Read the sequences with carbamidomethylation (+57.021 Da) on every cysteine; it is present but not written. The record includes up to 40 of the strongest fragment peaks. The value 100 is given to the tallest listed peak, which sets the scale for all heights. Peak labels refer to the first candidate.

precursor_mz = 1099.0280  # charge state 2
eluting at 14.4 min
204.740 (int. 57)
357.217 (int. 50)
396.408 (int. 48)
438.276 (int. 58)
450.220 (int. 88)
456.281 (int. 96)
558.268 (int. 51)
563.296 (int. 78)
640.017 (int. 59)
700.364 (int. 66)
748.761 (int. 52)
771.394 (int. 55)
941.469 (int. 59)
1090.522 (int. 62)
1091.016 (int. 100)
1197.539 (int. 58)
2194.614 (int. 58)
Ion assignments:
- 450.220: y4
- 563.296: y5 +I
- 700.364: y6 +H
- 771.394: y7 +A
- 357.217: b3 +IDK
- 456.281: b4 +V
- 941.469: b8
- 438.276: b4-H2O
- 1090.522: prec-NH3++
- 1091.016: prec-NH3++ iso1
Match: IDKVNQQDQQNDAHIESSK
ID confidence: 90%
Competing matches: none
Mods: none
Theoretical neutral mass: 2196.0407 Da
Error: +0.3 ppm
Explained intensity: 65%
Cleavages seen: 7 of 18
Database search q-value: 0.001
Neutral mass: 2196.041 Da

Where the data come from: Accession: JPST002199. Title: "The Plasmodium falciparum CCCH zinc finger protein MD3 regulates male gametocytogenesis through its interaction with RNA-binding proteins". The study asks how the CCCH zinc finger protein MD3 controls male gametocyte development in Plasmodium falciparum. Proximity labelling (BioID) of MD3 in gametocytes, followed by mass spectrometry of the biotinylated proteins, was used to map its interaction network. Recorded for this sample: organism: Plasmodium falciparum. Protease used: trypsin. Acquired with HCD fragmentation.